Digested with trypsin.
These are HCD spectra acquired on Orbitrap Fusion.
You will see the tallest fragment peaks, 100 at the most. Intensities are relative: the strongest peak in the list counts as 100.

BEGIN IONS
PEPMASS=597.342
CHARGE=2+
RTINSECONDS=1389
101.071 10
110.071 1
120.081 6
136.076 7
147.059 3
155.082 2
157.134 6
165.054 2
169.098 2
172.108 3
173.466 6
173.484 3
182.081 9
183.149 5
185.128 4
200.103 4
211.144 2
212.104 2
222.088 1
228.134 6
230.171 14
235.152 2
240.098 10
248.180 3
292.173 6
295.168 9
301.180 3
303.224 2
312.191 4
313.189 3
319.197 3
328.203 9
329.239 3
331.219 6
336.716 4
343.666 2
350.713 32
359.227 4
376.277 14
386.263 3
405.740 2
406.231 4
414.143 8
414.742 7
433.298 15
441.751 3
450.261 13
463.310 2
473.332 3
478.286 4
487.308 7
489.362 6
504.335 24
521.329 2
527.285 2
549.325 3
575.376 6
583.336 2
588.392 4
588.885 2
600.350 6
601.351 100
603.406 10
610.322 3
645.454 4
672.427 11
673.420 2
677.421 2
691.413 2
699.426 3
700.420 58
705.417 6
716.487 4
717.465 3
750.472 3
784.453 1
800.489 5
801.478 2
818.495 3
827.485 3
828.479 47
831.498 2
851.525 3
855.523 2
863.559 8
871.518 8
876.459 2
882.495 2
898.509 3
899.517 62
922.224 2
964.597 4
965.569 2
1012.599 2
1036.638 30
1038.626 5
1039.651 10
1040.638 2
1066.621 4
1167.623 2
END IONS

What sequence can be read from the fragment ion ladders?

Precursor (2+) at m/z 597.342: neutral mass 1192.669 Da.

Reading the b ions from the N-terminus, with a proton (1.007) as the start:
b1 329.239: +328.232 = V with the terminal +229.16
b2 386.263: +57.024 = G
b3 487.308: +101.045 = T
b4 601.351: +114.043 = N
b5 700.420: +99.069 = V
b6 828.479: +128.059 = Q
b7 899.517: +71.038 = A
b8 1012.599: +113.082 = L/I
Gap from the last b ion to MH+ - H2O: 163.07 = Y

[TMT6plex]-VGTNVQALY matches; calculated mass 1192.665 Da. Note that the steps do not separate L from I.

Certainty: confident, 99%
Labelled peaks: 101.071 -> imm Q; 136.076 -> imm Y; 157.134 -> AL-28 internal; 172.108 -> QA-28 internal; 182.081 -> y1; 185.128 -> AL internal; 200.103 -> QA internal; 228.134 -> VQ internal; 230.171 -> tag ion; 295.168 -> y2; 313.189 -> QAL internal; 329.239 -> b1; 386.263 -> b2; 487.308 -> b3; 583.336 -> b4-18; 601.351 -> b4; 672.427 -> a5; 700.420 -> b5; 800.489 -> a6; 828.479 -> b6; 871.518 -> a7; 882.495 -> b7-17; 899.517 -> b7; 1012.599 -> b8